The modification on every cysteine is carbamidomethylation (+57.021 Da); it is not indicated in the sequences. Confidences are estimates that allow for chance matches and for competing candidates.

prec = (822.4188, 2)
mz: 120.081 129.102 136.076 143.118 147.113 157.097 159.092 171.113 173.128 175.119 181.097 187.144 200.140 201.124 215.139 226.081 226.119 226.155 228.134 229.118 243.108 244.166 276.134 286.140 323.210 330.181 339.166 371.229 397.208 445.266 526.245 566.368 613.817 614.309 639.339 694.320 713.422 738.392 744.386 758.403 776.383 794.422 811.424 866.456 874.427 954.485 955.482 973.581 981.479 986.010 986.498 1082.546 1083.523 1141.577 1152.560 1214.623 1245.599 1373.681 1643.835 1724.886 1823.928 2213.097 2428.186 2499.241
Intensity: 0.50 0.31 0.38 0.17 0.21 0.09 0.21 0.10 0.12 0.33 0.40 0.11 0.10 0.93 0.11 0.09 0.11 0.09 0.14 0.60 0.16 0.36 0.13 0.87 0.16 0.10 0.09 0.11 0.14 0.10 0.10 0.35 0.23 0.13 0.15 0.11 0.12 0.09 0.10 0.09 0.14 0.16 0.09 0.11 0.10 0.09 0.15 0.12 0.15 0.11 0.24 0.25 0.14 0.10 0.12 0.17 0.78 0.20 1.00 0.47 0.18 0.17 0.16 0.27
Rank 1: DLGIYTDQVLESYK
Match probability: 0.90
Mods: none
Monoisotopic mass: 1642.8090 Da
Explained intensity: 36%
Protein: Myosin-1 (SMACR_05008, A0A8S8ZZM2)
Taxon: Sordaria macrospora
Residues the ladder does not order: D1-L2, S12-Y13
Ions assigned: a2+ (201.124); b3+ (286.140); y10+ (1245.599); b2+ (229.118); immonium Y (136.076); y1-H2O+ (129.102); y9+ (1082.546); y1+ (147.113); y8+ (981.479); y5+ (639.339); y3+ (397.208); y10-H2O++ (614.309); y7+ (866.456); y4+ (526.245); y6+ (738.392)

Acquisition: The sample derives from Sordaria macrospora. The sample: material: mycelium; medium: biomalt maize medium (BMM), liquid; time: 3 days growth; extract: anti-TagRFP-T pulldown, in-gel tryptic digest. Proteins were cut into peptides with trypsin. Spectra were acquired on Q Exactive HF. Fragments with a clear isotope pattern were recalculated as singly charged ions.